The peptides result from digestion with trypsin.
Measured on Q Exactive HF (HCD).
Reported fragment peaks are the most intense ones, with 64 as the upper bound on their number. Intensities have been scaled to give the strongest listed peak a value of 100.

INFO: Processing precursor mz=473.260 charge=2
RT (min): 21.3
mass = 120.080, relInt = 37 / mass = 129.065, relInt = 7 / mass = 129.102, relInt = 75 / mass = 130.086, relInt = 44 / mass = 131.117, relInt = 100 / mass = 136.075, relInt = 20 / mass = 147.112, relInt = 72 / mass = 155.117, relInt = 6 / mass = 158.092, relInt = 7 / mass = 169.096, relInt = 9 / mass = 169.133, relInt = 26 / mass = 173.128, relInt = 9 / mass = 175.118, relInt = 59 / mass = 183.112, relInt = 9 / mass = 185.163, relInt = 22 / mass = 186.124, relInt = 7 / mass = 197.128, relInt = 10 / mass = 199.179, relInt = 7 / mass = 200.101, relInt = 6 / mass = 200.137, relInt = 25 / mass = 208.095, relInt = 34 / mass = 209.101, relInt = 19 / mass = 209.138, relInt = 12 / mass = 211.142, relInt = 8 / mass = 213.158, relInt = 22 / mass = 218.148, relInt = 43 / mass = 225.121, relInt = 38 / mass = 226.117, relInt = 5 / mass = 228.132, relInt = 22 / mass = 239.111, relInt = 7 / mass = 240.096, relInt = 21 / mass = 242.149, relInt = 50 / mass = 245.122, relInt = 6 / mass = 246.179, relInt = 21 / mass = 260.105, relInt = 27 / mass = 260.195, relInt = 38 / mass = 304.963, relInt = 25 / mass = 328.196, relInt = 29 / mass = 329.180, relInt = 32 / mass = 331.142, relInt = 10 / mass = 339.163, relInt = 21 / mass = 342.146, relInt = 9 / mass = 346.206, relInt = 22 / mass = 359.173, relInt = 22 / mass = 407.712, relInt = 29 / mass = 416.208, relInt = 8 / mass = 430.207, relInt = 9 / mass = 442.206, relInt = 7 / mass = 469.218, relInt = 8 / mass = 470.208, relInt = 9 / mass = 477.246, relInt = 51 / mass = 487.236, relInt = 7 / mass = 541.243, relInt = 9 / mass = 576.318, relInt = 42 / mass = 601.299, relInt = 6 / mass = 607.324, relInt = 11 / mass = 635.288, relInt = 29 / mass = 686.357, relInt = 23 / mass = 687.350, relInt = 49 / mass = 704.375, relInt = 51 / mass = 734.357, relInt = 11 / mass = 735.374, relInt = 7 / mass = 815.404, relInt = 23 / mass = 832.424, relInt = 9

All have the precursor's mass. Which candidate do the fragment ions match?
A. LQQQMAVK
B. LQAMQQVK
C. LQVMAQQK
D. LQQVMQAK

(D)
Count the b and y ions that match: 6 for A, 5 for B, 4 for C and 8 for D.

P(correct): 99%
Peaks accounted for: y1-18 at 129.102, y1-17 at 130.086, y1 at 147.112, y2-18 at 200.137, y2 at 218.148, b2-17 at 225.121, b2 at 242.149, y3-18 at 328.196, y3-17 at 329.180, internal MQA at 331.142, y3 at 346.206, internal QVM at 359.173, internal VMQA at 430.207, y4 at 477.246, y5 at 576.318, y6-17 at 687.350, y6 at 704.375, y7-17 at 815.404, y7 at 832.424